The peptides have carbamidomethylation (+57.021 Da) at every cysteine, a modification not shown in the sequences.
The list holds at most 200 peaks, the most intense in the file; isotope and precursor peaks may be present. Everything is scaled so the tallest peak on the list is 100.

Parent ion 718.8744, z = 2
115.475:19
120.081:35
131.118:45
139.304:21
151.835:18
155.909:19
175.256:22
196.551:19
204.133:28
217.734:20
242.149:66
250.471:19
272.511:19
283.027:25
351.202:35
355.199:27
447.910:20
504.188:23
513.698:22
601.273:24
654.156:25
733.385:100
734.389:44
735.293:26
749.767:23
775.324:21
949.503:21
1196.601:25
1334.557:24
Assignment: LQFTDVPGDIFGK (confidence 0.90)
Modified residues: none
Elemental formula: C67H101N15O20
Theoretical neutral mass: 1435.7347 Da
Mass error: -0.3 ppm
Share of listed intensity explained: 37%
Source protein: Glucose-6-phosphate 1-dehydrogenase (G6PD, A0A671XWC8)
Observed mass: 1435.734 Da
Stretches of unproven order: L1-Q2, F3-V6, P7-I10, G12-K13
Fragment assignments:
733.385: y7
242.149: b2
734.389: y7 13C
351.202: y3
120.081: imm F
204.133: y2

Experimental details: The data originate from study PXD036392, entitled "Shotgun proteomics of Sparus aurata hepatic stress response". Organism of origin: Sparus aurata. Sample conditions: material: liver; trial: hypoxia; time: 48 h. Protein cleavage by trypsin. Acquired on Q Exactive.